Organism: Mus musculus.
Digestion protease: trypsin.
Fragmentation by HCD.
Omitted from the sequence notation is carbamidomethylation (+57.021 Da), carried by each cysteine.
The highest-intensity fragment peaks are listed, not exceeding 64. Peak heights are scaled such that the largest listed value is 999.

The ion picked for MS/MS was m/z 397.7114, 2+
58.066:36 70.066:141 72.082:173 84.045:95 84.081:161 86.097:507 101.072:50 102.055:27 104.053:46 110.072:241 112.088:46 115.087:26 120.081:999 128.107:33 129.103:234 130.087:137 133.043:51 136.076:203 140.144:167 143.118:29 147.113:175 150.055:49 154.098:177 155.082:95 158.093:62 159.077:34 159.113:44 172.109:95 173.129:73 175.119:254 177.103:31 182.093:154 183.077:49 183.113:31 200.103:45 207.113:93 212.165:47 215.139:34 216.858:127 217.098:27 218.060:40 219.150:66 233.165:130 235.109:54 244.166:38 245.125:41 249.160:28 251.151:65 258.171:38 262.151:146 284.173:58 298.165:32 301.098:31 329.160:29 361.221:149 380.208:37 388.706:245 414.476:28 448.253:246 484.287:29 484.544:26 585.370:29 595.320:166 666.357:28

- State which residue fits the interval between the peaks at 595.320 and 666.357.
  The gap amounts to 71.037; the matching residue is alanine (A) at residue mass 71.037.

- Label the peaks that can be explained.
  72.082: V immonium
84.045: Q-NH3 immonium
101.072: a1
112.088: R-NH3 immonium
120.081: F immonium
158.093: y1-NH3
172.109: a2
175.119: y1
182.093: b2-H2O
183.077: b2-NH3
200.103: b2
207.113: int FS-CO
217.098: int FS-H2O
235.109: int FS
245.125: y2-NH3
262.151: y2
298.165: y5^2+
329.160: b3-H2O
361.221: y3
388.706: prec-H2O^2+
448.253: y4
595.320: y5
666.357: y6

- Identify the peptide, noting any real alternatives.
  {"QAFSVSR": "99%"}

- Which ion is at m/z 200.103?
  Peak at m/z 200.103, assigned b2: the first 2 residues (QA), charge 1+.